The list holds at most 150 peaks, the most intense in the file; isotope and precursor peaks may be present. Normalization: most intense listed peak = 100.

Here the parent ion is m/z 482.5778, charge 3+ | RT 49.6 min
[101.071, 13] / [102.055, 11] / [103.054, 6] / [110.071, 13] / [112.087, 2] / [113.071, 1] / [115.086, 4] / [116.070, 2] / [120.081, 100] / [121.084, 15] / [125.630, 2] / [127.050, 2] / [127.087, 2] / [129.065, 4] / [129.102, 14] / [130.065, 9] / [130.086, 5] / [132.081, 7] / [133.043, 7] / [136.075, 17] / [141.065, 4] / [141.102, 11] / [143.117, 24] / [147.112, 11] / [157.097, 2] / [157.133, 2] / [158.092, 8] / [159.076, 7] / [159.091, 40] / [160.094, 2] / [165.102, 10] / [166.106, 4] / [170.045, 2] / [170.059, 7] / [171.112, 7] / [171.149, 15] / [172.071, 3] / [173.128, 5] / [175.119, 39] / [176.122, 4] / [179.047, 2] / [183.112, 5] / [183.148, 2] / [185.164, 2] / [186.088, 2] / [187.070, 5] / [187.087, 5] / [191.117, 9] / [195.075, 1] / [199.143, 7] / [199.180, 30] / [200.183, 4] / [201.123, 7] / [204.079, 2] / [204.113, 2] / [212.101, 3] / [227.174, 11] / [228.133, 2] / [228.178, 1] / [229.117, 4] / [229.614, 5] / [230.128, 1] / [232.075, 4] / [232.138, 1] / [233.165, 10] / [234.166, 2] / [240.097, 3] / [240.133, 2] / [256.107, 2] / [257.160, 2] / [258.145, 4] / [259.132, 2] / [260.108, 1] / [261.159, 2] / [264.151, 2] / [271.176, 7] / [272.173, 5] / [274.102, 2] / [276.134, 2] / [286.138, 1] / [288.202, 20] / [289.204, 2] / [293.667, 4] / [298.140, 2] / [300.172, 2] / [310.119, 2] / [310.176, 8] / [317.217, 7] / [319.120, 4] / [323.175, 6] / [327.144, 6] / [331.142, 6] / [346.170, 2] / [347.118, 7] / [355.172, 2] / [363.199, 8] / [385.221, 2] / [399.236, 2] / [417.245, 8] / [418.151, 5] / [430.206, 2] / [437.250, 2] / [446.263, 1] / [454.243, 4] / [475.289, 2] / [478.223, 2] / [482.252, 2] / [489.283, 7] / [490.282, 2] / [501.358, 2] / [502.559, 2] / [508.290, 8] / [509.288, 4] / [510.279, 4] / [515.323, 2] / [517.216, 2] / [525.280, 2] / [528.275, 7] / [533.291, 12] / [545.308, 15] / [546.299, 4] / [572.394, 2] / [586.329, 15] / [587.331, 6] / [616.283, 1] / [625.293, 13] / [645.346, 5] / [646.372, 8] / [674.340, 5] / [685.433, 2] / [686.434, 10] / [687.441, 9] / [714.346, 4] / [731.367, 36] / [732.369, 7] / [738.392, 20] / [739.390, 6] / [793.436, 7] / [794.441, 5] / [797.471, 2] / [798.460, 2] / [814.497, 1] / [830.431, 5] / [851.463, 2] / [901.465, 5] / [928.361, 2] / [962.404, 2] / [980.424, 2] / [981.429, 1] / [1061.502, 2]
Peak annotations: 175.119: y1, 288.202: y2, 417.245: y3, 545.308: y4, 674.340: y5, 731.367: y6, 830.431: y7, 901.465: y8, 1061.502: y9, 199.143: b2, 385.221: b3, 616.283: b5, 158.092: y1-NH3, 271.176: y2-NH3, 399.236: y3-H2O, 528.275: y4-NH3, 264.151: y4-H2O 2+, 714.346: y6-NH3, 171.149: a2, 228.133: int(AVG), 286.138: int(VGE), 331.142: int(C[Carbamidomethyl]AV), 418.151: int(WC[Carbamidomethyl]A), 101.071: imm(Q), 102.055: imm(E), 112.087: imm(R-NH3), 133.043: imm(C(cam)), 159.091: imm(W), 160.094: imm(W) iso1, 176.122: y1 iso1, 289.204: y2 iso1, 732.369: y6 iso1
Peptide call: VVWC[Carbamidomethyl]AVGEQELR
P(correct): 0.99
Could also be: none in contention

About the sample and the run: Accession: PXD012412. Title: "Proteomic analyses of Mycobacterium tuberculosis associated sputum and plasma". The study's record names Mycobacterium tuberculosis and Homo sapiens. Experimental condition: extract: FASP tryptic digest. Digested with trypsin. Which instrument and fragmentation? Q Exactive and HCD.